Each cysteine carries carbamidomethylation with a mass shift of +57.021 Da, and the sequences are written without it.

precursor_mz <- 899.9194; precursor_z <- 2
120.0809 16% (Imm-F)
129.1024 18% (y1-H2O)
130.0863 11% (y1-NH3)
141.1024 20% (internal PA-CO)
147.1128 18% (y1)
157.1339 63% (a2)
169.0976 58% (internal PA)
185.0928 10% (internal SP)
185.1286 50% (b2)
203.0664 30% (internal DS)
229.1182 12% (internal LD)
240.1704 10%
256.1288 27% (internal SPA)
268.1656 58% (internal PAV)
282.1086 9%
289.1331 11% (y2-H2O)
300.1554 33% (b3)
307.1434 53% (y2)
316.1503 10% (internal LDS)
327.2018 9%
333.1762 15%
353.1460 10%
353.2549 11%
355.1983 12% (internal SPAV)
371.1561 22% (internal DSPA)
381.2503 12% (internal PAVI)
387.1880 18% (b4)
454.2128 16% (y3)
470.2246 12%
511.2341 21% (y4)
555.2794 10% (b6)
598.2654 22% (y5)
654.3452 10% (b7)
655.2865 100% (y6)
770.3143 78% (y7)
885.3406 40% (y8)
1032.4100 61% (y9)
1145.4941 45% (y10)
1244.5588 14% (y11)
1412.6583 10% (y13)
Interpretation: ALDSPAVIFDN(+0.98)GSGFCK
Est. probability: 99%
Alternatives: none in contention
PTMs: deamidation on N11 | Theoretical neutral mass: 1797.8244 Da | Precursor mass error: -0.1 ppm | Intensity explained: 93% | Bonds covered: 14 of 16 | Protein match: Actin-related protein T2 (ACTRT2, Q8TDY3) | Position in protein: 6-22 | Organism: Homo sapiens | Precursor neutral mass: 1797.824 Da | Order not shown by the fragments: A1-L2, P5-A6

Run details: Organism: Homo sapiens. Sample details: material: ejaculated spermatozoa. Fragmentation type: HCD.